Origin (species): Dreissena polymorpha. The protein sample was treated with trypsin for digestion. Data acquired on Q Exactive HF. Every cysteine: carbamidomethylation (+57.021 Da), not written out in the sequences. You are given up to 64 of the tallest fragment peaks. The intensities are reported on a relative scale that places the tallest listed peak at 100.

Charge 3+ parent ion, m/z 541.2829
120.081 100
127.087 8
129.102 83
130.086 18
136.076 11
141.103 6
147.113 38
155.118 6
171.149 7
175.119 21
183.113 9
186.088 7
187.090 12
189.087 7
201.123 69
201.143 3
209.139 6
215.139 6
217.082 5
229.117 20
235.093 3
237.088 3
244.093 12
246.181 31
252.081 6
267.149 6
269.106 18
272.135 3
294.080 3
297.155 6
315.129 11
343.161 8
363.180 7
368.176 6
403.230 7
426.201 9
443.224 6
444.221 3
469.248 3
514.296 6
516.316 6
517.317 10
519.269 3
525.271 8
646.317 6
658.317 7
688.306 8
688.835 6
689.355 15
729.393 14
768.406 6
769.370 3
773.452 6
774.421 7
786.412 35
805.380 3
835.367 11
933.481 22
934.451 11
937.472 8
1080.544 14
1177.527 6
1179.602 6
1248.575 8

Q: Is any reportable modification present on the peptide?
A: No, nothing to report.

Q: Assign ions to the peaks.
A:
* 120.08 = Imm-F
* 129.10 = y(1)-H2O
* 130.09 = y(1)-NH3
* 147.11 = y(1)
* 183.11 = b(2)-NH3
* 186.09 = internal AN
* 201.12 = internal EV-CO
* 229.12 = internal EV
* 244.09 = internal NE
* 246.18 = y(2)
* 272.14 = internal DR
* 297.16 = b(3)-NH3
* 315.13 = internal ANE
* 343.16 = internal NEV
* 426.20 = b(4)-NH3
* 443.22 = b(4)
* 517.32 = y(4)
* 525.27 = b(5)-NH3
* 646.32 = y(11)-NH3++
* 688.84 = b(12)++
* 689.36 = b(6)
* 729.39 = y(6)
* 768.41 = y(7)-H2O
* 769.37 = y(7)-NH3
* 786.41 = y(7)
* 933.48 = y(8)
* 1080.54 = y(9)
* 1179.60 = y(10)

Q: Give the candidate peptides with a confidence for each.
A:
#1 KANEVFFGPDRDVK	0.99

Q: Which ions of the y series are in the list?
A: y1, y2, y4, y6, y7, y8, y9 and y10.

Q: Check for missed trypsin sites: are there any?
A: Missed cleavage count: 2; located after K1 and R11.

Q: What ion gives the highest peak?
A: Peak m/z 120.081 -> Imm-F: the immonium ion of phenylalanine.

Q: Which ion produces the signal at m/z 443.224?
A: The ion b(4) accounts for m/z 443.224: the first 4 residues (KANE), charge 1+.